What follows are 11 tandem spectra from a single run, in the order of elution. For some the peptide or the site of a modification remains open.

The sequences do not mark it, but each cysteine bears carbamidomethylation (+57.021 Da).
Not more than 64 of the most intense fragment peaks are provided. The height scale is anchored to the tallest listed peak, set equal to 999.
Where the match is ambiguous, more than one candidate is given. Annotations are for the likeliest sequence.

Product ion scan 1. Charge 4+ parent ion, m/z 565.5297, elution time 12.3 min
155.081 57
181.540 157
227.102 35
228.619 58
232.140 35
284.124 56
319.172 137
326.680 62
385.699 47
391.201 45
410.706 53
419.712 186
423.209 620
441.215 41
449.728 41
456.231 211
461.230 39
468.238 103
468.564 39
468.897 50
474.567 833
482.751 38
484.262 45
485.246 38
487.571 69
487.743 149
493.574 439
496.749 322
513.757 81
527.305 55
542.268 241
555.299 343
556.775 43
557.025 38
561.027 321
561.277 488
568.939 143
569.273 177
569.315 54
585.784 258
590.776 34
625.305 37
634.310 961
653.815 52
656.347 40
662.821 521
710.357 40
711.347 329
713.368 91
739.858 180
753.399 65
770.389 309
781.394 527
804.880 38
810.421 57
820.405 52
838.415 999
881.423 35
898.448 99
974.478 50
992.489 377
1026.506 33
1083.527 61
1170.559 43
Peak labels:
232.140  y2+
319.172  y3+
456.231  y4+
228.619  y4++
569.315  y5+
656.347  y6+
713.368  y7+
770.389  y8+
385.699  y8++
898.448  y9+
449.728  y9++
485.246  y10++
1026.506  y11+
513.757  y11++
1083.527  y12+
542.268  y12++
1170.559  y13+
585.784  y13++
634.310  y14++
423.209  y14+++
662.821  y15++
711.347  y16++
474.567  y16+++
739.858  y17++
493.574  y17+++
568.939  y19+++
484.262  b6+
555.299  b7+
326.680  b8++
781.394  b9+
391.201  b9++
838.415  b10+
419.712  b10++
468.238  b11++
992.489  b12+
496.749  b12++
881.423  y9-NH3+
441.215  y9-NH3++
625.305  y14-H2O++
653.815  y15-H2O++
820.405  b10-H2O+
410.706  b10-H2O++
974.478  b12-H2O+
487.743  b12-H2O++
527.305  a7+
753.399  a9+
810.421  a10+
561.027  precursor-H2O++++
561.277  precursor-NH3++++
155.081  internal GP
227.102  internal PE
284.124  internal PEG
569.273  y19+++ 13C
Call: AGAGR[Methyl]GAPEGPGPSGGAQGGSIHSGR
Posterior probability: 80%

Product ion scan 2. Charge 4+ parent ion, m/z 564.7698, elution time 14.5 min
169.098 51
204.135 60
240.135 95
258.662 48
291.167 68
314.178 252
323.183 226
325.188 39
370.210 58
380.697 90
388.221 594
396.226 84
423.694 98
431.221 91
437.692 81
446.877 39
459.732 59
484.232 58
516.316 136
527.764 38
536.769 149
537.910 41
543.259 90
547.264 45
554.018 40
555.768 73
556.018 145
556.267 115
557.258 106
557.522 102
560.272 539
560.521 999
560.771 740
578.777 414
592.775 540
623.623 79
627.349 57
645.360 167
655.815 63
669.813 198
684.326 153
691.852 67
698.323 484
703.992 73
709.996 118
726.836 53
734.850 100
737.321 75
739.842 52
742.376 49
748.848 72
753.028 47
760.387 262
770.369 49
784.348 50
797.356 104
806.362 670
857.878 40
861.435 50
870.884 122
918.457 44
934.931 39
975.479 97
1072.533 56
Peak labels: none made
Call: no peptide assigned

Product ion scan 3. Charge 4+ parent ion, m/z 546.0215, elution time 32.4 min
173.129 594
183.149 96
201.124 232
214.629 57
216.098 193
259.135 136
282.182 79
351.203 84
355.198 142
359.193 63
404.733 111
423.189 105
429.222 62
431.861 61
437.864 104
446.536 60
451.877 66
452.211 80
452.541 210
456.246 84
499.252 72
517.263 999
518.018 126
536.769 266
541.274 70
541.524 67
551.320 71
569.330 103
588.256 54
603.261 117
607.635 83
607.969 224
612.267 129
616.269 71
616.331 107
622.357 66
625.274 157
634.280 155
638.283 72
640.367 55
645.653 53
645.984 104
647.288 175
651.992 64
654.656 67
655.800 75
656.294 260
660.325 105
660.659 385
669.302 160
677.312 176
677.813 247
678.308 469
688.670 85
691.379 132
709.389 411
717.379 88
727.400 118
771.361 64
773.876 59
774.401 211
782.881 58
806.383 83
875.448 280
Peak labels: none made
Call: no confident match

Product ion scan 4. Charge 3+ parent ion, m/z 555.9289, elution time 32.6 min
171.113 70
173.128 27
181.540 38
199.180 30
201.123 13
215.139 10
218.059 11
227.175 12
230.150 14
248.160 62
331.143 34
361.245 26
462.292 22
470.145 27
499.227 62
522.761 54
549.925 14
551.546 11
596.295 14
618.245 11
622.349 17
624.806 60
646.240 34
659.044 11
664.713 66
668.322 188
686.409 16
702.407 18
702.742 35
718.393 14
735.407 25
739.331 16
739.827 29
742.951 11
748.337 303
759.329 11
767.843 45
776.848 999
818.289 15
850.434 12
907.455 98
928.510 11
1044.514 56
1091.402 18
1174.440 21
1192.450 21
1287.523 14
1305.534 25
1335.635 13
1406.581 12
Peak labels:
248.160  y2+
361.245  y3+
462.292  y4+
735.407  y6+
850.434  y7+
907.455  y8+
1044.514  y9+
522.761  y9++
596.295  y10++
624.806  y11++
1335.635  y12+
668.322  y12++
748.337  y13++
499.227  y13+++
776.848  y14++
171.113  b2+
331.143  b3+
759.329  b7+
1091.402  b10+
1305.534  b12+
230.150  y2-H2O+
739.331  y13-H2O++
739.827  y13-NH3++
767.843  y14-H2O++
1287.523  b12-H2O+
549.925  precursor-H2O+++
215.139  internal LT
218.059  internal GC
470.145  internal HGDC
Call: IGCSGFHGDCLTLTK
Posterior probability: 99%

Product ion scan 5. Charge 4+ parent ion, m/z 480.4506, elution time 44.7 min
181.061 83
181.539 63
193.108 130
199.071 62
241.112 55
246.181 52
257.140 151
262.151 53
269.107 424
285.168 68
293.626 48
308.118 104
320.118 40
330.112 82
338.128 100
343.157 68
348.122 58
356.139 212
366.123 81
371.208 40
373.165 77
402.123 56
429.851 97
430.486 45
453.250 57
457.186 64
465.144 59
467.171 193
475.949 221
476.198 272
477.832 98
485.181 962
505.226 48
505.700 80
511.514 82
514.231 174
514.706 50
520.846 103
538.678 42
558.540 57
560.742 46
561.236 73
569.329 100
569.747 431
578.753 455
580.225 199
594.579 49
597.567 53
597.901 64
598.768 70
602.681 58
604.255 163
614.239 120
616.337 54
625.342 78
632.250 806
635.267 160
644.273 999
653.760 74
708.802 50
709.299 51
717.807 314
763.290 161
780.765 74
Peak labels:
246.181  y2+
578.753  y9++
644.273  y10++
717.807  y11++
269.107  b2+
356.139  b3+
485.181  b4+
632.250  b5+
763.290  b6+
602.681  b9++
780.765  b12++
569.747  y9-H2O++
635.267  y10-H2O++
708.802  y11-H2O++
709.299  y11-NH3++
338.128  b3-H2O+
467.171  b4-H2O+
614.239  b5-H2O+
241.112  a2+
457.186  a4+
604.255  a5+
475.949  precursor-H2O++++
476.198  precursor-NH3++++
330.112  internal MSE-H2O
348.122  internal MSE
Call: HMSEFMECNLNELVK and a calcium ion in place of two protons (+37.947 Da), position not fixed by the fragments
Posterior probability: 90%

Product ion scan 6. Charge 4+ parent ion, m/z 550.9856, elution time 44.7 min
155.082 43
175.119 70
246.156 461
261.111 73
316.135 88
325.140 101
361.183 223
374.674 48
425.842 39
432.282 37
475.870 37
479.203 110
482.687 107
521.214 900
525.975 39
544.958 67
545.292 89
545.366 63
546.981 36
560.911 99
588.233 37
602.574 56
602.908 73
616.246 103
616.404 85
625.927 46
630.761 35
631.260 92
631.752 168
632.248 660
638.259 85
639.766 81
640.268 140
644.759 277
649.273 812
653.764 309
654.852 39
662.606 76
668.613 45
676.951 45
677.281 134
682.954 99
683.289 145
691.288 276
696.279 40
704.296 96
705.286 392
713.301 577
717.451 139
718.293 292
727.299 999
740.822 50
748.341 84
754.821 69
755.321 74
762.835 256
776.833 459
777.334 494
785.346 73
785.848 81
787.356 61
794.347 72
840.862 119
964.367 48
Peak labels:
175.119  y1+
246.156  y2+
361.183  y3+
521.214  y4+
261.111  y4++
649.273  y5+
325.140  y5++
748.341  y6+
374.674  y6++
602.574  y15+++
640.268  y16+++
682.954  y17+++
155.082  b2+
964.367  b8+
482.687  b8++
653.764  b12++
727.299  b13++
776.833  b14++
840.862  b15++
631.260  y5-H2O+
632.248  y5-NH3+
316.135  y5-H2O++
644.759  b12-H2O++
718.293  b13-H2O++
602.908  y15+++ 13C
683.289  y17+++ 13C
777.334  b14++ 13C
Call: GPQLFHMDPSGTFVQCDAR and a calcium ion in place of two protons (+37.947 Da), position not fixed by the fragments
Posterior probability: 90%

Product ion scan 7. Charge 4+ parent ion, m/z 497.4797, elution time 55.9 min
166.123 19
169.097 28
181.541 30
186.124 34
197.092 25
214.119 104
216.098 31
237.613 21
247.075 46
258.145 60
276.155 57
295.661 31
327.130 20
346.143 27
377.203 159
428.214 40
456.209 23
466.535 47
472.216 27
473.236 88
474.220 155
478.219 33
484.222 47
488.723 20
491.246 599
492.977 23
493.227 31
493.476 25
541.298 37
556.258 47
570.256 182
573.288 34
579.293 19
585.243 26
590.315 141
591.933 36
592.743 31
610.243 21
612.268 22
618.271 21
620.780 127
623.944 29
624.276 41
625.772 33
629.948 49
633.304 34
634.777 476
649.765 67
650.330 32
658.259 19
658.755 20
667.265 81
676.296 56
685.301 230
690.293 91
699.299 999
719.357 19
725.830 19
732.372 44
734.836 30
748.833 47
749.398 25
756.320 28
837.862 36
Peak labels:
276.155  y2+
377.203  y3+
491.246  y4+
590.315  y5+
295.661  y5++
719.357  y6+
610.243  y10++
667.265  y11++
837.862  y14++
214.119  b2+
428.214  b4+
541.298  b5+
258.145  y2-H2O+
473.236  y4-H2O+
474.220  y4-NH3+
237.613  y4-NH3++
573.288  y5-NH3+
658.259  y11-H2O++
658.755  y11-NH3++
197.092  b2-NH3+
186.124  a2+
492.977  precursor-H2O++++
493.227  precursor-NH3++++
493.476  precursor-NH3++++ 13C
Call: VNVDIINFGEEEVNTEK + a calcium ion in place of two protons (+37.947 Da) (site open)
Posterior probability: 90%

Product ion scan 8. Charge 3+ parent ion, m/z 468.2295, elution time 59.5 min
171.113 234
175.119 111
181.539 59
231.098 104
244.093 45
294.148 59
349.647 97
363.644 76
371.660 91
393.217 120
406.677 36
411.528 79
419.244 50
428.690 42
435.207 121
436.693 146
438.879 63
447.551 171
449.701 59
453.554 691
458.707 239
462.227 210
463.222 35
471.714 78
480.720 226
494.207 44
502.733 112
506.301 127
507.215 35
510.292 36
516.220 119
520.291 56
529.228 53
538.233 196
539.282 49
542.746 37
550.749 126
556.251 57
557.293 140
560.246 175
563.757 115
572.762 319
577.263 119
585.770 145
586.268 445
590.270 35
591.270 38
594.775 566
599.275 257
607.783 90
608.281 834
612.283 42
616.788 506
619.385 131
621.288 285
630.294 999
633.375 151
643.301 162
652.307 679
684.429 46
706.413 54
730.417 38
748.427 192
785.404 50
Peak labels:
175.119  y1+
419.244  y3+
520.291  y4+
633.375  y5+
560.246  y9++
616.788  y10++
411.528  y10+++
652.307  y11++
435.207  y11+++
171.113  b2+
607.783  y10-H2O++
608.281  y10-NH3++
643.301  y11-H2O++
462.227  precursor-H2O+++
Call: VALDMTTLTIMR plus a calcium ion in place of two protons (+37.947 Da), site not determined
Posterior probability: 90%

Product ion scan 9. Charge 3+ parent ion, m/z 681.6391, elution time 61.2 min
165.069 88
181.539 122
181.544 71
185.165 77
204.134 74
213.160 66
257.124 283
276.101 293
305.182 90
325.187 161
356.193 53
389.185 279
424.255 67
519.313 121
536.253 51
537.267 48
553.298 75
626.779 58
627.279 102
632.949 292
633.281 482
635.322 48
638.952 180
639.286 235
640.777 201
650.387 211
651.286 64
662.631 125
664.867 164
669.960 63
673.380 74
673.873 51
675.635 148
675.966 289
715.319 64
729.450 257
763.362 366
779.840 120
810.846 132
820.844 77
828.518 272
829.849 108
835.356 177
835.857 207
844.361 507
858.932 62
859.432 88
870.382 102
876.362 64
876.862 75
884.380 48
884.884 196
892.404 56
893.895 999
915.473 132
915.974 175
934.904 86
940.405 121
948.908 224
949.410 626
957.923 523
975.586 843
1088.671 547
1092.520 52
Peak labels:
537.267  y4+
763.362  y6+
892.404  y7+
1092.520  y9+
779.840  y12++
844.361  y13++
893.895  y14++
957.923  y15++
638.952  y15+++
662.631  y16+++
257.124  b3+
356.193  b4+
835.356  y13-H2O++
884.884  y14-H2O++
949.410  y15-NH3++
675.635  precursor-H2O+++
675.966  precursor-NH3+++
639.286  y15+++ 13C
835.857  y13-H2O++ 13C
Call: GAQVEEIWSLEPENFEK with a calcium ion in place of two protons (+37.947 Da); the site is not settled
Posterior probability: 90%

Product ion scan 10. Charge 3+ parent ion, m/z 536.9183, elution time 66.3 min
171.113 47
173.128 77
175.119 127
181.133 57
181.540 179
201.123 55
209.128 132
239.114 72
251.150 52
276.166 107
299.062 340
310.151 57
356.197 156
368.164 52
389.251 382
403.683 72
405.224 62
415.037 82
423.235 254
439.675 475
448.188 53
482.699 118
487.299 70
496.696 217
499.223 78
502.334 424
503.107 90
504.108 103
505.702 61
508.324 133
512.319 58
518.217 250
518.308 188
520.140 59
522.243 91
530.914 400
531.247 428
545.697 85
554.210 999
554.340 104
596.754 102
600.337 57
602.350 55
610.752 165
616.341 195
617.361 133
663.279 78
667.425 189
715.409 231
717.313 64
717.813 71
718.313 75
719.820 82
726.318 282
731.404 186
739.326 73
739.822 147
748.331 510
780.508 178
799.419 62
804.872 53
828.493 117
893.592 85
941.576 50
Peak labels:
175.119  y1+
276.166  y2+
389.251  y3+
502.334  y4+
617.361  y5+
731.404  y6+
663.279  y10++
719.820  y11++
748.331  y12++
499.223  y12+++
171.113  b2+
600.337  y5-NH3+
739.326  y12-H2O++
739.822  y12-NH3++
530.914  precursor-H2O+++
531.247  precursor-NH3+++
804.872  precursor++
Call: IGLFYMDNDLITR, carrying a calcium ion in place of two protons (+37.947 Da) at an undetermined site
Posterior probability: 90%

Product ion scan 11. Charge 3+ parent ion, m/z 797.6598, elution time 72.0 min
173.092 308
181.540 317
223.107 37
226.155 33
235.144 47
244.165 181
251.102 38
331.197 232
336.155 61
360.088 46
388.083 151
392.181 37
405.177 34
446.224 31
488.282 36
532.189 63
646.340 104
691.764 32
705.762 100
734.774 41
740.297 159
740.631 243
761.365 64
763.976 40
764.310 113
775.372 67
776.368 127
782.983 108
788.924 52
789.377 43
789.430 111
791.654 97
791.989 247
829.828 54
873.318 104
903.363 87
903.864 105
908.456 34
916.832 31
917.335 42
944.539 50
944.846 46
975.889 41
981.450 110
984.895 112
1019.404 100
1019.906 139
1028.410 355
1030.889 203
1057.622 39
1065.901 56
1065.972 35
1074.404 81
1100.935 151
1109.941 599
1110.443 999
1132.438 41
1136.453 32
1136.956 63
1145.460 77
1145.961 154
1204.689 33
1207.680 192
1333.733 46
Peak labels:
244.165  y2+
331.197  y3+
446.224  y4+
646.340  y6+
761.365  y7+
981.450  y9+
829.828  y14++
903.363  y15++
984.895  y16++
1028.410  y17++
1109.941  y18++
740.297  y18+++
1145.460  y19++
763.976  y19+++
173.092  b2+
336.155  b3+
226.155  y2-H2O+
975.889  y16-H2O++
1019.404  y17-H2O++
1019.906  y17-NH3++
1100.935  y18-H2O++
1136.453  y19-H2O++
1136.956  y19-NH3++
405.177  b4-H2O+
791.654  precursor-H2O+++
791.989  precursor-NH3+++
223.107  internal YS-CO
251.102  internal YS
740.631  y18+++ 13C
903.864  y15++ 13C
1110.443  y18++ 13C
1145.961  y19++ 13C
Call: TAYSYFYEAFEGYDSIDSPK with a calcium ion in place of two protons (+37.947 Da) (unlocalised)
Posterior probability: 90%

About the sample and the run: The specimen is from Homo sapiens. Experimental condition: treatment: in situ SDA crosslinking with UV; fraction: SEC fraction 8. Digestion of the proteins employed trypsin. The experiment used Orbitrap Eclipse as its mass spectrometer.